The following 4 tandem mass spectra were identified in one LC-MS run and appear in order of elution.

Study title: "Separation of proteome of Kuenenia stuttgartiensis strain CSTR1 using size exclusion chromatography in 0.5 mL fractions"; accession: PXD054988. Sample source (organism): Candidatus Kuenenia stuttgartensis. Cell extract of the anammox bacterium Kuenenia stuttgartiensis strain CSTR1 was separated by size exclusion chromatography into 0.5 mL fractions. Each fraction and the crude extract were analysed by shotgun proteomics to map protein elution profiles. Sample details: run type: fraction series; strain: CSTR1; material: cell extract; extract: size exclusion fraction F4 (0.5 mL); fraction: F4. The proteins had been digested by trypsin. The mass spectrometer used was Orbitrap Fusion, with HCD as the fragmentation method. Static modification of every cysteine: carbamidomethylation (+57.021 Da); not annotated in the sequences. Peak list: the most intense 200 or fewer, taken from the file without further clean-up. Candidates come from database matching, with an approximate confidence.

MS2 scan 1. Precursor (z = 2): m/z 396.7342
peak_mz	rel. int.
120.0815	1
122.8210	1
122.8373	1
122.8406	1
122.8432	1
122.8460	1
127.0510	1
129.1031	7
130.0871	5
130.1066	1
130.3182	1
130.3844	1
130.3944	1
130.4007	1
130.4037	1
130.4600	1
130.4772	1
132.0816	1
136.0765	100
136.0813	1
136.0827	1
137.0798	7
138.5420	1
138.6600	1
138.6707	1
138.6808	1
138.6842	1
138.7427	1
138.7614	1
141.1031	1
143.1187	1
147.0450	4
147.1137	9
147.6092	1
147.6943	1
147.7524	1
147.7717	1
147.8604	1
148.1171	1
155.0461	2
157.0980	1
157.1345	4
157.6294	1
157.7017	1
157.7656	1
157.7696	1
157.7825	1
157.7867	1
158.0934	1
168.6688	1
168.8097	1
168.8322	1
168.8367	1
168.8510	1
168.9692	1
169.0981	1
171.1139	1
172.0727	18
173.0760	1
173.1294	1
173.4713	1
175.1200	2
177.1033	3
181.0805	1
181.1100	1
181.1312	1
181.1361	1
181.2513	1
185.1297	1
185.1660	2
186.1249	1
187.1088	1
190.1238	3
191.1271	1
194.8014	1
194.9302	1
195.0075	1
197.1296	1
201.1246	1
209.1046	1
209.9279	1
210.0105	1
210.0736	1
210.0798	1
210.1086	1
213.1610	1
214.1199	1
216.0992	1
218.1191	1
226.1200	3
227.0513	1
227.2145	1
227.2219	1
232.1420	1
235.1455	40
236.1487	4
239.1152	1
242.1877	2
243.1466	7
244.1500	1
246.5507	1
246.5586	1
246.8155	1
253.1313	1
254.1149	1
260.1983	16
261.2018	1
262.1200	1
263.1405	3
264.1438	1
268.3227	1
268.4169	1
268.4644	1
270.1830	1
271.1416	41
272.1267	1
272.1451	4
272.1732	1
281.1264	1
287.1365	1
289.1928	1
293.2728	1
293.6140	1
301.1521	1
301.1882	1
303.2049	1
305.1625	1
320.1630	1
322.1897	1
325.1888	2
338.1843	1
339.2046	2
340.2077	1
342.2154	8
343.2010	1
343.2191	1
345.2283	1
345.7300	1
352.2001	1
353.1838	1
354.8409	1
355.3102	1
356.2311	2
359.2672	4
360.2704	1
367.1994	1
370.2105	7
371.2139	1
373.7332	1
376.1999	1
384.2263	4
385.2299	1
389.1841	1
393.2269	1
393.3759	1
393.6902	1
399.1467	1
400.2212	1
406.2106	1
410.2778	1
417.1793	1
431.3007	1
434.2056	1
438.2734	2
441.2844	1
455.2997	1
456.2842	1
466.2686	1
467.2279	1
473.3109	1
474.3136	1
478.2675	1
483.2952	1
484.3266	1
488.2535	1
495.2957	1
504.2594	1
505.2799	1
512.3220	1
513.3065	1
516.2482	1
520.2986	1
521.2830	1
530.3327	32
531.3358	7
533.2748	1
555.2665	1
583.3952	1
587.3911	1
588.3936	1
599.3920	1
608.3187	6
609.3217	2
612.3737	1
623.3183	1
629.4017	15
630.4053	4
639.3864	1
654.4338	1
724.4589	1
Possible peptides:
- YVGNVIK 0.99
Mods: none
Order taken from the database: none
Fragment annotation: 129.1031 y1-H2O, 130.0871 y1-NH3, 130.1066 y1-H2O isotope, 136.0765 imm(Y), 137.0798 imm(Y) isotope, 147.1137 y1, 157.0980 int VG, 172.0727 int GN, 173.0760 int GN isotope, 185.1660 int VI-CO, 186.1249 int NV-CO, 213.1610 int VI, 214.1199 int NV, 235.1455 a2, 236.1487 a2 isotope, 242.1877 y2-H2O, 260.1983 y2, 261.2018 y2 isotope, 263.1405 b2, 264.1438 b2 isotope, 271.1416 int VGN, 272.1451 int VGN isotope, 320.1630 b3, 359.2672 y3, 360.2704 y3 isotope, 370.2105 int VGNV, 371.2139 int VGNV isotope, 384.2263 int GNVI, 385.2299 int GNVI isotope, 406.2106 a4, 417.1793 b4-NH3, 434.2056 b4, 455.2997 y4-H2O, 456.2842 y4-NH3, 473.3109 y4, 474.3136 y4 isotope, 505.2799 a5, 513.3065 y5-NH3, 516.2482 b5-NH3, 530.3327 y5, 531.3358 y5 isotope, 533.2748 b5, 612.3737 y6-NH3, 629.4017 y6, 630.4053 y6 isotope

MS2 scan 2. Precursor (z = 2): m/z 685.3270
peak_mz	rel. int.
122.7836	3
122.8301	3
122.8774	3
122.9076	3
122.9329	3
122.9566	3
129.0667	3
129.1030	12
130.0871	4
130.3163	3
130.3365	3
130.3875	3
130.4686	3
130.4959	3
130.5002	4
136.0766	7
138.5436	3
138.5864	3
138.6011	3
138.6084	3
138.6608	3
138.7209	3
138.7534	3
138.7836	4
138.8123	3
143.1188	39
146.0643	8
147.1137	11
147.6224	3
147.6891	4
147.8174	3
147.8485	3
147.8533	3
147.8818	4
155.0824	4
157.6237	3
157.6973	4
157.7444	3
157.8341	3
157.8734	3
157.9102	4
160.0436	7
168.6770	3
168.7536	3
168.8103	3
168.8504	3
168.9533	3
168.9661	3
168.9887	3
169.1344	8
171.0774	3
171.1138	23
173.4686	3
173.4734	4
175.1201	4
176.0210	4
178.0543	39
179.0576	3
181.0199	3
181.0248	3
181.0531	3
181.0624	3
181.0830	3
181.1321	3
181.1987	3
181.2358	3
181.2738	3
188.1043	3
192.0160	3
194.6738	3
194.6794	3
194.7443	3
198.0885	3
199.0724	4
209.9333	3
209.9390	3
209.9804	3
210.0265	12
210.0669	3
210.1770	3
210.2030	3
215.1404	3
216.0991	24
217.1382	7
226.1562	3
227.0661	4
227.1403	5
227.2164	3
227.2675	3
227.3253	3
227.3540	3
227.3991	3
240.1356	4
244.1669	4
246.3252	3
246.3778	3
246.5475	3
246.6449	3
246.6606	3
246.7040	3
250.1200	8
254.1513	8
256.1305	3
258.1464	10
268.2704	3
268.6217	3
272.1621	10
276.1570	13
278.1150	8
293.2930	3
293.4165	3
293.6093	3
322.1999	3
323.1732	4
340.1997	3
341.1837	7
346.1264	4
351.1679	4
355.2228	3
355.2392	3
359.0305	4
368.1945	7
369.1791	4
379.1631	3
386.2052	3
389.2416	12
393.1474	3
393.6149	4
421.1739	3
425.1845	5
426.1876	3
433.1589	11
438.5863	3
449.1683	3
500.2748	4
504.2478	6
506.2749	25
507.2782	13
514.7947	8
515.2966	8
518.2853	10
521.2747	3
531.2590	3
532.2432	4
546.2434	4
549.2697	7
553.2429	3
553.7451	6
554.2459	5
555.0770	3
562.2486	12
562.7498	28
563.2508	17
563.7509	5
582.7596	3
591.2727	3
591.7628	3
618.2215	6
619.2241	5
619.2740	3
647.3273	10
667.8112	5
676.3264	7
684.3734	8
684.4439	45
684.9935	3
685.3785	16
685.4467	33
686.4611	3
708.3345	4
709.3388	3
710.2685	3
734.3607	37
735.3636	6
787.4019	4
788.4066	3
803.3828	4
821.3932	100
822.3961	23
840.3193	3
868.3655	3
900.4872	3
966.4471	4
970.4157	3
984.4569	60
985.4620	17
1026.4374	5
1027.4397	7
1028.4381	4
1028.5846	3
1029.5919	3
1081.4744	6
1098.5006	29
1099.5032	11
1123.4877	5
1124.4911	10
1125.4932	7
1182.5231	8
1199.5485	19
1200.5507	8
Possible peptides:
- GLTNYSSEEIEK 0.99
Mods: none
Order taken from the database: G1-L2
Fragment annotation: 129.1030 y1-H2O, 130.0871 y1-NH3, 136.0766 imm(Y), 143.1188 a2, 147.1137 y1, 171.1138 b2, 188.1043 int TN-CO, 198.0885 int TN-H2O, 215.1404 int LT, 216.0991 int TN, 244.1669 a3, 250.1200 int NY-CO, 254.1513 b3-H2O, 258.1464 y2-H2O, 272.1621 b3, 276.1570 y2, 278.1150 int NY, 346.1264 int SEE, 368.1945 b4-H2O, 369.1791 b4-NH3, 379.1631 int TNY, 386.2052 b4, 389.2416 y3, 433.1589 int SSEE, 500.2748 y4-H2O, 518.2853 y4, 521.2747 a5, 531.2590 b5-H2O, 532.2432 b5-NH3, 549.2697 b5, 591.2727 y10-H2O++, 591.7628 y10-NH3++, 619.2740 b6-NH3, 647.3273 y5, 676.3264 p-H2O++, 734.3607 y6, 735.3636 y6 isotope, 803.3828 y7-H2O, 821.3932 y7, 822.3961 y7 isotope, 966.4471 y8-H2O, 984.4569 y8, 985.4620 y8 isotope, 1081.4744 y9-NH3, 1098.5006 y9, 1099.5032 y9 isotope, 1182.5231 y10-NH3, 1199.5485 y10, 1200.5507 y10 isotope
Further peaks fit a co-eluting peptide: LMPGTCSDPAYR [z=2] - 175.1201 y1, 506.2749 y4, 708.3345 y6, 868.3655 y7, 1026.4374 y9, 1123.4877 y10

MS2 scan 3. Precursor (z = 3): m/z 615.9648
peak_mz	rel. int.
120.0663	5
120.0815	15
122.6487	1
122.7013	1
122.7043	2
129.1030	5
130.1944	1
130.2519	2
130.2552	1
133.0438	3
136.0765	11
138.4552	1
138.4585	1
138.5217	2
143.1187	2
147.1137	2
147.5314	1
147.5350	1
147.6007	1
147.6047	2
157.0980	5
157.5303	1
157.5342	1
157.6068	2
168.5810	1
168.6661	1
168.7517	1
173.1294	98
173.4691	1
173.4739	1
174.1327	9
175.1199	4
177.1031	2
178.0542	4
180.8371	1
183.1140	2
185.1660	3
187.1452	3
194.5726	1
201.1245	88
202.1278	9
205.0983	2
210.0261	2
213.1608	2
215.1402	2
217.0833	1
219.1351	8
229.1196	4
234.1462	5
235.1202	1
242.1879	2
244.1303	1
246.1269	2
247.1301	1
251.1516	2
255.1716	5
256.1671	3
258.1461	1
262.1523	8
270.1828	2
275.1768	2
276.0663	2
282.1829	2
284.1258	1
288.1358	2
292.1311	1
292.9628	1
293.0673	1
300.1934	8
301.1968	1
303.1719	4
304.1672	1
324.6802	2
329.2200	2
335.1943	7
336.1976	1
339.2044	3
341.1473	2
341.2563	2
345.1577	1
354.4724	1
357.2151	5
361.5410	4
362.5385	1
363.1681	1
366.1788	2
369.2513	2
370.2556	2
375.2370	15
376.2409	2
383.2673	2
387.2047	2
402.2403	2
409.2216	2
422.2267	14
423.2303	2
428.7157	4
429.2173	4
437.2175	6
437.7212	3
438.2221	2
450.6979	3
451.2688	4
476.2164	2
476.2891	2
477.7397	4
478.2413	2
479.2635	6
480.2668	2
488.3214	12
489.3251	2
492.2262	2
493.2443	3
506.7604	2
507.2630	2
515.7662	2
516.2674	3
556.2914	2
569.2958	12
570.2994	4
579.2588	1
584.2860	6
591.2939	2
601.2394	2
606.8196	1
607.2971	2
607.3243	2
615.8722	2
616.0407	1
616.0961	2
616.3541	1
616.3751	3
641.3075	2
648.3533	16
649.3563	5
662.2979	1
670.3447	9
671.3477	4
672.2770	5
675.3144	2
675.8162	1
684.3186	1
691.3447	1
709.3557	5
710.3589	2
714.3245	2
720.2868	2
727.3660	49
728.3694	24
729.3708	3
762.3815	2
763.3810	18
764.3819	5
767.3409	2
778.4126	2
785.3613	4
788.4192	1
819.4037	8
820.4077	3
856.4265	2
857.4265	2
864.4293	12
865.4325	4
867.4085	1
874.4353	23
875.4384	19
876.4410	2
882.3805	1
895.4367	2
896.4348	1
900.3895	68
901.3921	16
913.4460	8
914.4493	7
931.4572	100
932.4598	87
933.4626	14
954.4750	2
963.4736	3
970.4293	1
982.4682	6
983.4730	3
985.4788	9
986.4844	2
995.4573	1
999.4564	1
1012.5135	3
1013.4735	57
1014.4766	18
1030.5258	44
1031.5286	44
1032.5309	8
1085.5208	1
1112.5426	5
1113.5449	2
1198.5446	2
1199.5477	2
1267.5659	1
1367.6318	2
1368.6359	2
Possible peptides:
- LDIHPGEGYTDCLLSR 0.99
Mods: only the fixed ones
Order taken from the database: L1-D2, I3-H4, P5-E7
Fragment annotation: 133.0438 imm(C(cam)), 136.0765 imm(Y), 175.1199 y1, 201.1245 a2, 202.1278 a2 isotope, 229.1196 b2, 262.1523 y2, 284.1258 int PGE, 324.6802 y5++, 341.1473 int PGEG, 366.1788 int DIH, 375.2370 y3, 376.2409 y3 isotope, 451.2688 a4, 479.2635 b4, 480.2668 b4 isotope, 488.3214 y4, 489.3251 y4 isotope, 648.3533 y5, 649.3563 y5 isotope, 675.3144 y12-H2O++, 675.8162 y12-H2O++ isotope, 684.3186 y12++, 762.3815 b7, 763.3810 y6, 764.3819 y6 isotope, 819.4037 b8, 820.4077 b8 isotope, 864.4293 y7, 865.4325 y7 isotope, 954.4750 a9, 982.4682 b9, 983.4730 b9 isotope, 1198.5446 b11, 1199.5477 b11 isotope, 1367.6318 y12, 1368.6359 y12 isotope

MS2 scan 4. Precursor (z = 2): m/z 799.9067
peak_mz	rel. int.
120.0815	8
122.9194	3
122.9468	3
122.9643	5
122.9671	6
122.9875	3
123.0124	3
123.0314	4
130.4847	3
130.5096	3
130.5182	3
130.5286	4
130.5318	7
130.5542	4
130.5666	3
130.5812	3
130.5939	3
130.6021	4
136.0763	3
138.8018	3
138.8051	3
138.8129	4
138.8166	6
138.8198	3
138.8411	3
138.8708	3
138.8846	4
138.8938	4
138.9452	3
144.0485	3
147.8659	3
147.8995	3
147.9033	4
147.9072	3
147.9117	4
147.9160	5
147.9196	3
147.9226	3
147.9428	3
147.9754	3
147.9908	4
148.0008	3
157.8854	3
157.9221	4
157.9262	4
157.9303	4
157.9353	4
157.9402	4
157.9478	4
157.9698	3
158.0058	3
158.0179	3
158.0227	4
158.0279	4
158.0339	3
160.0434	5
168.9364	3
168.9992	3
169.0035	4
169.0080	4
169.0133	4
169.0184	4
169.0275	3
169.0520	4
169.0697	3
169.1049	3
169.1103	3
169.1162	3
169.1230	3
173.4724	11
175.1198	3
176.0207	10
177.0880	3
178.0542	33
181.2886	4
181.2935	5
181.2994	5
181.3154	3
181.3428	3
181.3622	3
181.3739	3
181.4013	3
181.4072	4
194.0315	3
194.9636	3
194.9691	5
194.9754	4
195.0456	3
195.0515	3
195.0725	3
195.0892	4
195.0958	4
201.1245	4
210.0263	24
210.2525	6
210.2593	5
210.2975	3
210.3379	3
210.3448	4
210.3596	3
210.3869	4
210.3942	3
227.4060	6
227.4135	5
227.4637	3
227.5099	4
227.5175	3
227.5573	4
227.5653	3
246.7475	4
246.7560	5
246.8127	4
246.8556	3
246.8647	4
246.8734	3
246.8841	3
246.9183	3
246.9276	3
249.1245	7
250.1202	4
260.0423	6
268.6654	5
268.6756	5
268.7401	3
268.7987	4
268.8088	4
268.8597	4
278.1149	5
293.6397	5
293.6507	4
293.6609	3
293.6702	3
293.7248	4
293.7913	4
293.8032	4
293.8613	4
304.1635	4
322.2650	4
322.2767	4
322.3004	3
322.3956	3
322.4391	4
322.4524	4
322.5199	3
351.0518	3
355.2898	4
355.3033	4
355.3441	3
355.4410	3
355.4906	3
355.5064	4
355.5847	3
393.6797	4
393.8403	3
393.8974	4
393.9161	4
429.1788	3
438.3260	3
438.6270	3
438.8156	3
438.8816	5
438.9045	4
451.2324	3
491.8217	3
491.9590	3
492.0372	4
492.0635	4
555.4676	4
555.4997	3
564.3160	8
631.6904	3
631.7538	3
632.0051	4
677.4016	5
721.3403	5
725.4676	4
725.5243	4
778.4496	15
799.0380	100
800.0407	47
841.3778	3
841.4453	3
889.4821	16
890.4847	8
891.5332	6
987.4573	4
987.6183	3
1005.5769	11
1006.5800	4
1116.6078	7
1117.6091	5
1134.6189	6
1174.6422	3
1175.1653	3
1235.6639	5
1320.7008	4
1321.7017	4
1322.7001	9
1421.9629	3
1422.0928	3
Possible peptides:
- EFSTENLTILFER 0.99
Mods: none
Order taken from the database: E1-F2
Fragment annotation: 120.0815 imm(F), 175.1198 y1, 249.1245 a2, 304.1635 y2, 451.2324 y3, 564.3160 y4, 677.4016 y5, 778.4496 y6, 891.5332 y7, 1005.5769 y8, 1006.5800 y8 isotope, 1116.6078 y9-H2O, 1117.6091 y9-H2O isotope, 1134.6189 y9, 1235.6639 y10, 1322.7001 y11